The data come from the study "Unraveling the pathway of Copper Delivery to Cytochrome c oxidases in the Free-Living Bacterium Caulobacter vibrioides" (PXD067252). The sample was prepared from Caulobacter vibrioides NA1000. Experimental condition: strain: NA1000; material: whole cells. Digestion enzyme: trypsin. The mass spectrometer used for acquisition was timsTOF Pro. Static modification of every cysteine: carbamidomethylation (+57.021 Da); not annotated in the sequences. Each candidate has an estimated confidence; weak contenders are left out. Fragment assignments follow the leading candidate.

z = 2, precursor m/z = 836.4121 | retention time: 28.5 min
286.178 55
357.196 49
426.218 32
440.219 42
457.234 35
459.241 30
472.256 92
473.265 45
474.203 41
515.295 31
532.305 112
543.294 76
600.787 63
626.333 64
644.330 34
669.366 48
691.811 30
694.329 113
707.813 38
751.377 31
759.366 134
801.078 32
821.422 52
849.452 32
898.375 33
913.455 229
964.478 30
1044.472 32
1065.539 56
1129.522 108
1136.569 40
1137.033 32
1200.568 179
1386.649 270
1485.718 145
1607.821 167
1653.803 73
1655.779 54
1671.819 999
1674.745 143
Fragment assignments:
286.178 b(3)
457.234 y(8)(2+)
472.256 b(4)
515.295 a(5)
532.305 y(5)
543.294 b(5)
600.787 y(11)(2+)
626.333 b(6)-H2O
669.366 y(6)
759.366 b(7)
849.452 y(8)-CH4SO
913.455 y(8)
964.478 y(9)-CH4SO
1065.539 y(10)-CH4SO
1129.522 y(10)
1136.569 y(11)-CH4SO
1200.568 y(11)
1386.649 y(12)
1485.718 y(13)
1671.819 p
Plausible peptides:
* SVVWATDPM[Oxidation]HGNTLK: secure
Formula: C73H114N20O23S; Monoisotopic mass: 1670.8086 Da; Matched intensity: 72%; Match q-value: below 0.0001; Source protein: Phospho-2-dehydro-3-deoxyheptonate aldolase (CCNA_02385, A0A0H3CBY3); Location: 346-360; Measured neutral mass: 1670.810 Da; Residues the ladder does not order: S1-V2, T6-D7, P8-M9, G11-K15